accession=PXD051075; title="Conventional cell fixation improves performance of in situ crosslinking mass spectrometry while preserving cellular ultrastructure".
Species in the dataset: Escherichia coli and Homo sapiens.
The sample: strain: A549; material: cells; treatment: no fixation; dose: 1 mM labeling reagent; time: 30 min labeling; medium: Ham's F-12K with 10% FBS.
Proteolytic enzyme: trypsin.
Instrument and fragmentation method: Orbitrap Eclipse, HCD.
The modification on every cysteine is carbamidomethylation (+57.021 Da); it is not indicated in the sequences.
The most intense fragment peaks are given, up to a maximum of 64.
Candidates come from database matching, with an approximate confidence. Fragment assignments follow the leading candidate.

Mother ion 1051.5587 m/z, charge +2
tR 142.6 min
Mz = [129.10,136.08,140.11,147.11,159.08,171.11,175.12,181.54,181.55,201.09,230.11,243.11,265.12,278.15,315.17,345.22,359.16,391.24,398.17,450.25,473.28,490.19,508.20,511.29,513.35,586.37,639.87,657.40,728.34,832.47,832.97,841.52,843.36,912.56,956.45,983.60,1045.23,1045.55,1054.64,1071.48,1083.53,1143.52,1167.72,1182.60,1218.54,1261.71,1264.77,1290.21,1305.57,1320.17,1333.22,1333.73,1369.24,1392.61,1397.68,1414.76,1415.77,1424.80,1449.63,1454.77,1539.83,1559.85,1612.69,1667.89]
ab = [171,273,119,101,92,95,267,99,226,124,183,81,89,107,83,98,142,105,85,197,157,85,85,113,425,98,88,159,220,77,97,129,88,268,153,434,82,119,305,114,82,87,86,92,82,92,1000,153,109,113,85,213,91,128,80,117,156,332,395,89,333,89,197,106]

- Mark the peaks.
  175.12,y1 +R
345.22,y3 +GL
473.28,y4 +Q
586.37,y5 +I
657.40,y6 +A
841.52,y7 +K[+56.0262]
912.56,y8 +A
983.60,y9 +A
1054.64,y10 +A
1167.72,y11 +L
1264.77,y12 +P
1424.80,y13 +C
1539.83,y14 +D
1667.89,y15 +Q
171.11,b2 +AV
230.11,internal TQ
265.12,internal YT
508.20,internal YTQD
136.08,imm. Y

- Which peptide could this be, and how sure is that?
  AVYTQDCPLAAAK[+56.0262]AIQGLR
Confidence: 0.90
Alternatives: none in contention

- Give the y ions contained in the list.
  y1, y3, y4, y5, y6, y7, y8, y9, y10, y11, y12, y13, y14 and y15.